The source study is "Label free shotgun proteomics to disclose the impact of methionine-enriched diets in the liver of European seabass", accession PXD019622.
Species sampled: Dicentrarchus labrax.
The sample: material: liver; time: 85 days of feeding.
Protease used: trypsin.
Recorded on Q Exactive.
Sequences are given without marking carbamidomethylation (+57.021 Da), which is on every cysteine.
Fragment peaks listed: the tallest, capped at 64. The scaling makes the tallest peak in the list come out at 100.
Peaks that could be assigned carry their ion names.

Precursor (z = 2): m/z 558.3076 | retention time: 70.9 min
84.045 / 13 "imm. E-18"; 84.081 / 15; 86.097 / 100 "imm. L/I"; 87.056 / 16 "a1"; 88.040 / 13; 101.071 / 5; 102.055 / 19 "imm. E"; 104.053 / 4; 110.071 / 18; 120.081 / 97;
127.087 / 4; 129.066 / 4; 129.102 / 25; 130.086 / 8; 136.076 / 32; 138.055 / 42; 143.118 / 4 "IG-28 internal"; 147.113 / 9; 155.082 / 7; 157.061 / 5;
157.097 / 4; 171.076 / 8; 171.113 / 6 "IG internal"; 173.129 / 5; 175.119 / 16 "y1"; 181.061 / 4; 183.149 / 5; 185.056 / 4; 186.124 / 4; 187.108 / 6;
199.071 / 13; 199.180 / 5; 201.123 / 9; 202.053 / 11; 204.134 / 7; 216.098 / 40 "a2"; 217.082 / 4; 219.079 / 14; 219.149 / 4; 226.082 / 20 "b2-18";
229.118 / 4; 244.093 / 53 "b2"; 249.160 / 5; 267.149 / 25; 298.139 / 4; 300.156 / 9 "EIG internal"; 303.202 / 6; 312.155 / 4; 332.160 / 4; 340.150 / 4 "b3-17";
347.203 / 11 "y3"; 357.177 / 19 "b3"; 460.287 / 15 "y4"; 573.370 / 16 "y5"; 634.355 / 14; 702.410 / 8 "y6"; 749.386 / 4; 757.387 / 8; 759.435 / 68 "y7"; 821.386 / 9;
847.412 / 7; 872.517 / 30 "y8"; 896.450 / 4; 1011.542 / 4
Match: NEIGEIIATR
Assignment confidence: 0.99
Modifications: none
Formula: C47H82N14O17
Precursor mass error: +2.2 ppm
Intensity explained: 49%
Bonds covered: 7 of 9
Protein match: SSD domain-containing protein (npc1l1, A0A8C4GG56)
Measured neutral mass: 1114.601 Da